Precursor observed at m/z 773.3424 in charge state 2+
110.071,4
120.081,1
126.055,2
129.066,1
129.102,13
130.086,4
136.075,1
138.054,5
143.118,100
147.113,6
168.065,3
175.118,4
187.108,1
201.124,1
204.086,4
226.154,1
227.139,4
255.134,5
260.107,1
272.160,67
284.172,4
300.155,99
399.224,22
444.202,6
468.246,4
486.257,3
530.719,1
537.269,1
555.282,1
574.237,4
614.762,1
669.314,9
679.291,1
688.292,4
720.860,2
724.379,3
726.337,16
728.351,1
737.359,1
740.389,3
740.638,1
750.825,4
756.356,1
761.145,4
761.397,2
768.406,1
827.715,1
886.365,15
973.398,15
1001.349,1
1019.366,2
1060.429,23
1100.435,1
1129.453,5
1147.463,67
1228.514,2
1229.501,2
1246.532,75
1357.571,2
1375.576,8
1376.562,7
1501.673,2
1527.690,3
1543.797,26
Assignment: [+57.0215]-LEVSSSC[+57.0215]GPQC[+57.0215]HK
ID confidence: 75%
Could also be: something unlisted, probability 25%
Measured neutral mass: 1544.670 Da
Explained peaks:
  110.071 imm. H
  129.102 y1-H2O
  130.086 y1-NH3
  143.118 a1
  147.113 y1
  187.108 internal VS
  272.160 a2
  284.172 y2
  300.155 b2
  399.224 b3
  444.202 y3
  468.246 b4-H2O
  486.257 b4
  530.719 y9++
  555.282 b5-H2O
  574.237 y10++
  614.762 y11-H2O++
  669.314 y5
  679.291 y12-H2O++
  688.292 y12++
  726.337 y6
  886.365 y7
  973.398 y8
  1060.429 y9
  1129.453 y10-H2O
  1147.463 y10
  1228.514 y11-H2O
  1229.501 y11-NH3
  1246.532 y11
  1357.571 y12-H2O
  1375.576 y12

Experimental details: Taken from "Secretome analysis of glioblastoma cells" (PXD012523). The specimen is from Homo sapiens. Experimental condition: strain: LN308 glioblastoma cell line; material: conditioned medium (secretome); medium: serum-free DMEM; extract: ethanol-precipitated proteins, tryptic digest. The digest was prepared with trypsin. Acquisition was done on Q Exactive.